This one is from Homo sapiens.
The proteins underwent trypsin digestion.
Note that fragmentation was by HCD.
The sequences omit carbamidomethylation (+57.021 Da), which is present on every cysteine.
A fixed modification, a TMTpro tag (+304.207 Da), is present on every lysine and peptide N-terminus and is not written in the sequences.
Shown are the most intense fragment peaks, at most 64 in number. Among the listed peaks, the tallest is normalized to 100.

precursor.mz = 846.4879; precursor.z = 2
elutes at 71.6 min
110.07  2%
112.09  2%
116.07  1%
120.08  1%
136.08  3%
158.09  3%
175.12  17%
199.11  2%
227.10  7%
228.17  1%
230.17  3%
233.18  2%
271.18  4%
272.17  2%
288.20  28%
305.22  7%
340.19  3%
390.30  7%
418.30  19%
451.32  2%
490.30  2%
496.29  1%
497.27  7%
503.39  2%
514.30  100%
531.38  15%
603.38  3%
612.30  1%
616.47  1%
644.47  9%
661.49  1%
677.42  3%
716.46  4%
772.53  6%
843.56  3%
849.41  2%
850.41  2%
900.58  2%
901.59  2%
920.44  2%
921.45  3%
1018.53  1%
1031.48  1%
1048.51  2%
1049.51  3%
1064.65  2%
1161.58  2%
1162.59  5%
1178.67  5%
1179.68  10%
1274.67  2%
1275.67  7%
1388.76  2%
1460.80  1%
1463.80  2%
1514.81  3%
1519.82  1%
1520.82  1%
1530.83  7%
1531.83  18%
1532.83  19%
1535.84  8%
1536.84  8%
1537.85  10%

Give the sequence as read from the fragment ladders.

A neutral mass of 1690.961 Da follows from the precursor at m/z 846.4879 with charge 2+.

In the y series, reading runs from the C-terminus and begins at water plus a proton (19.018):
y1 175.12: +156.10 = R
y2 288.20: +113.08 = L/I
y4 514.30: +226.10 = a gap that could be E + P
y 849.41: +335.11 = a stretch of undetermined residues
y 920.44: +71.03 = A
y 1048.51: +128.07 = Q
y 1161.58: +113.07 = L/I
y 1274.67: +113.09 = L/I
Gap between the last y ion and the whole peptide (MH+): 417.30 = L/I with the terminal +304.21

b series | from N-terminus | start H+ (1.007):
b1 418.30: +417.29 = L/I with the terminal +304.21
b2 531.38: +113.08 = L/I
b3 644.47: +113.09 = L/I
b4 772.53: +128.06 = Q
b5 843.56: +71.03 = A
b6 900.58: +57.02 = G
b8 1178.67: +278.09 = a gap that could be D + Y, or F + M, or M + M(+15.99)

What the steps support is LLLQAG(278.09 Da)(226.10 Da)LR; they leave the rest open. L is written for L/I.

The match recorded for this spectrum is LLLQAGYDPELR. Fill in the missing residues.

YD weighs 278.090, for the gap of 278.09.
PE weighs 226.095, for the gap of 226.10.
Peptide mass: 1690.958 Da (calculated).

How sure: 99%
Peak annotations:
175.12 → y1
288.20 → y2
514.30 → y4
849.41 → y7
920.44 → y8
1048.51 → y9
1161.58 → y10
1274.67 → y11
418.30 → b1
531.38 → b2
644.47 → b3
772.53 → b4
843.56 → b5
900.58 → b6
1178.67 → b8
158.09 → y1-NH3
271.18 → y2-NH3
496.29 → y4-H2O
497.27 → y4-NH3
612.30 → y5-NH3
1031.48 → y9-NH3
390.30 → a1
503.39 → a2
616.47 → a3
199.11 → int. PE-CO
227.10 → int. PE
340.19 → int. PEL
112.09 → imm(R-NH3)
136.08 → imm(Y)
305.22 → tag ion
901.59 → b6+i